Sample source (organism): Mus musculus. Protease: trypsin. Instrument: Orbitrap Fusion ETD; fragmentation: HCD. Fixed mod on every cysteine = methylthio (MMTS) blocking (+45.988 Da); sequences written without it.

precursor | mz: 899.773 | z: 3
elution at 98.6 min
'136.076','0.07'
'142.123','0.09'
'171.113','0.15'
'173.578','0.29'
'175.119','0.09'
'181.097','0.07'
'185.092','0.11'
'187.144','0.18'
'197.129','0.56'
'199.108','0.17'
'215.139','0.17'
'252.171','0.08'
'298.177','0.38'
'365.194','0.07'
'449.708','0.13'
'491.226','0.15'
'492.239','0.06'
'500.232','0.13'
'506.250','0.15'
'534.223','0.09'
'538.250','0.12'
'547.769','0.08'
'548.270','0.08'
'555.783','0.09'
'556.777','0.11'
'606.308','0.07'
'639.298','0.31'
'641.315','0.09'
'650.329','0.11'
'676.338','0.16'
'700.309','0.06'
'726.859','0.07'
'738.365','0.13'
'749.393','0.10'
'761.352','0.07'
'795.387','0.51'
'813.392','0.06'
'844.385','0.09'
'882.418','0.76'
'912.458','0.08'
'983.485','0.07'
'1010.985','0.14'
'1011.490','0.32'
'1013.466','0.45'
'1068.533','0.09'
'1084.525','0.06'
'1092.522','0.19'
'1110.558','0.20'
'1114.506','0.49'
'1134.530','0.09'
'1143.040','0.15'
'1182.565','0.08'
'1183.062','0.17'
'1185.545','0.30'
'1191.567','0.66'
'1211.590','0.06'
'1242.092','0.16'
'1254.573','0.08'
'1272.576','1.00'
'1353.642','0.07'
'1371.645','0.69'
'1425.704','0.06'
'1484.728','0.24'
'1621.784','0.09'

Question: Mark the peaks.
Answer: 175.119 [y1 +R] | 538.250 [y4 +TCL] | 639.298 [y5 +T] | 738.365 [y6 +V] | 795.387 [y7 +G] | 882.418 [y8 +S] | 1013.466 [y9 +M] | 1114.506 [y10 +T] | 1185.545 [y11 +A] | 1272.576 [y12 +S] | 1371.645 [y13 +V] | 1484.728 [y14 +L] | 1621.784 [y15 +H] | 1010.985 [y19^2+] | 1092.522 [y20^2+ +Y] | 1143.040 [y21^2+ +T] | 1191.567 [y22^2+ +P] | 1242.092 [y23^2+ +T] | 215.139 [b2 +LT] | 1254.573 [y12-H2O] | 1353.642 [y13-H2O] | 1134.530 [y21-NH3^2+] | 1182.565 [y22-H2O^2+] | 1183.062 [y22-NH3^2+] | 197.129 [b2-H2O] | 298.177 [b3-H2O] | 187.144 [a2] | 171.113 [TP-CO internal] | 181.097 [TP-H2O internal] | 199.108 [TP internal] | 365.194 [LNH internal] | 534.223 [PTYGD internal] | 136.076 [immonium Y] | 1011.490 [y19^2+ M+1]

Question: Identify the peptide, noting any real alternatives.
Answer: LTTPTYGDLNHLVSATMSGVTTCLR
How sure: near certain

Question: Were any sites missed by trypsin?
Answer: There are none.

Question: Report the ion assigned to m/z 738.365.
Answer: Identity of m/z 738.365: y6 - the last 6 residues (VTTCLR), charge 1+.